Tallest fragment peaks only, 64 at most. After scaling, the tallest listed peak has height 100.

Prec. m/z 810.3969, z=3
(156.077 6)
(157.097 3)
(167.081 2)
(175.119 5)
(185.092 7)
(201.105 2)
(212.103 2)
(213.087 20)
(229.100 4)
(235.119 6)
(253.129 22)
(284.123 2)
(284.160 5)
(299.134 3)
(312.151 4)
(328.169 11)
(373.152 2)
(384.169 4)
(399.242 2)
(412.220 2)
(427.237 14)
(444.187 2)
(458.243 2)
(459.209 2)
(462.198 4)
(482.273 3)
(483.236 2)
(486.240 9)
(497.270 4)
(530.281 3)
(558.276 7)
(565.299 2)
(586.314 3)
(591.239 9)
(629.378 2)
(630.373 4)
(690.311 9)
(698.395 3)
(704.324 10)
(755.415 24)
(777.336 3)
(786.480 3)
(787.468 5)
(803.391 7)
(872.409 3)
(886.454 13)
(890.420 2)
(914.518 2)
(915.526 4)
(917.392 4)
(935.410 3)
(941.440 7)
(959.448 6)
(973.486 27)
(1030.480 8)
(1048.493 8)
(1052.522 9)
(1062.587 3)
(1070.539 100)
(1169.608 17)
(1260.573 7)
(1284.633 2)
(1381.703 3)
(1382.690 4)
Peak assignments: y10 = 1070.539; y9 = 973.486; y7 = 755.415; int(PD) = 213.087; y11 = 1169.608; y8 = 886.454; b6 = 704.324; int(PNSYE) = 591.239; y4 = 486.240; int(PNSYEV) = 690.311; y10-H2O = 1052.522; b10-H2O = 1030.480; b10 = 1048.493; b7 = 803.391; int(PS) = 185.092; b12 = 1260.573; b9-H2O = 959.448; y1 = 175.119; int(VPS) = 284.160; int(PNSY) = 462.198; y6 = 698.395; b8-H2O = 872.409; int(PNS) = 299.134; int(PS-CO) = 157.097; int(PS-H2O) = 167.081; y12 = 1284.633; b8 = 890.420; int(PSMG) = 373.152; int(APD) = 284.123; int(PN) = 212.103; b4 = 412.220
Candidate: IPNSYEVSSAPDVPSMGLVSSHR (prob. 0.99)
Modifications: none; Theoretical neutral mass: 2428.1693 Da; Precursor mass error: -0.2 ppm; Matched intensity: 68%; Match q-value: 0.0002; Neutral mass: 2428.169 Da; Residues whose order the peaks leave open: I1-S4, Y5-E6, S9-A10, L18-V19, S20-H22

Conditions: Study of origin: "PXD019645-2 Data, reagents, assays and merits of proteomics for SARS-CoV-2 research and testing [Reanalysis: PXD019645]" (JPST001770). enzyme=trypsin. Mass spectrometer used: Orbitrap Fusion Lumos.